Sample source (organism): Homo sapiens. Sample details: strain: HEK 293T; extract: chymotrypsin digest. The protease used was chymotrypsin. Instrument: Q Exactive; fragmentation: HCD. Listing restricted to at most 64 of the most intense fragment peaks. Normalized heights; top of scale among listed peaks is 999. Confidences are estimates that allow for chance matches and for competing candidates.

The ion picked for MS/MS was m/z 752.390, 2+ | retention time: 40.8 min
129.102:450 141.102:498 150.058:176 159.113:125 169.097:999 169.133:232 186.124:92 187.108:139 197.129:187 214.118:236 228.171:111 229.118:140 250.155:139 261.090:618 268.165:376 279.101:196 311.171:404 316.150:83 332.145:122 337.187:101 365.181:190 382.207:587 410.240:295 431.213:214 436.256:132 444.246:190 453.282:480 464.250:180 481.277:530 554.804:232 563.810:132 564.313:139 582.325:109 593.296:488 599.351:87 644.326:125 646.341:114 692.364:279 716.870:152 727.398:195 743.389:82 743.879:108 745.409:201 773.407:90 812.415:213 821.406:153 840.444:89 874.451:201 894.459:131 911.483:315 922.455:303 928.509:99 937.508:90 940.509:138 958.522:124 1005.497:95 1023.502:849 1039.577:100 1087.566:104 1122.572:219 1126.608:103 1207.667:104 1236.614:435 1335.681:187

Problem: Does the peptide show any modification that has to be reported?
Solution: No, nothing to report.

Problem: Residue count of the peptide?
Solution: The peptide is 14 residues long.

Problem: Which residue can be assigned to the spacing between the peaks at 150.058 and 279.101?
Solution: Peak-to-peak difference 129.043; matches glutamate (E), residue mass 129.043.

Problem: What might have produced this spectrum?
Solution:
1. APVNVTTEVKSVEM (almost certain, 99%)

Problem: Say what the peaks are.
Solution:
141.102  a2
150.058  y1
159.113  int SV-CO
169.097  b2
169.133  int PV-CO
186.124  int VN-CO
187.108  int SV
197.129  int PV
214.118  int VN
228.171  int VK
229.118  int EV
250.155  b3-H2O
261.090  y2-H2O
268.165  b3
279.101  y2
311.171  int PVN
316.150  int SVE
332.145  int TTE
365.181  b4-NH3
382.207  b4
410.240  int PVNV
431.213  int VTTE
444.246  int EVKS
453.282  a5
464.250  b5-NH3
481.277  b5
554.804  b11-H2O++
563.810  b11++
564.313  b6-H2O
582.325  b6
593.296  y5
692.364  y6
716.870  y13++
743.389  p-H2O++
743.879  p-NH3++
812.415  b8
821.406  y7
894.459  b9-NH3
911.483  b9
922.455  y8
1005.497  y9-H2O
1023.502  y9
1039.577  b10
1122.572  y10
1126.608  b11
1207.667  b12-H2O
1236.614  y11
1335.681  y12

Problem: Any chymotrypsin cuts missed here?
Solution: Missed cleavages: none.

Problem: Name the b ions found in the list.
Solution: b2, b3, b4, b5, b6, b8, b9, b10 and b11.

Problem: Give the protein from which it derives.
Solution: Elongation factor 1-alpha 1 (EEF1A1, P68104), residues 281 to 294 (shared; other genes: 1).

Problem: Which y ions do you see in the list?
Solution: y1, y2, y5, y6, y7, y8, y9, y10, y11, y12 and y13.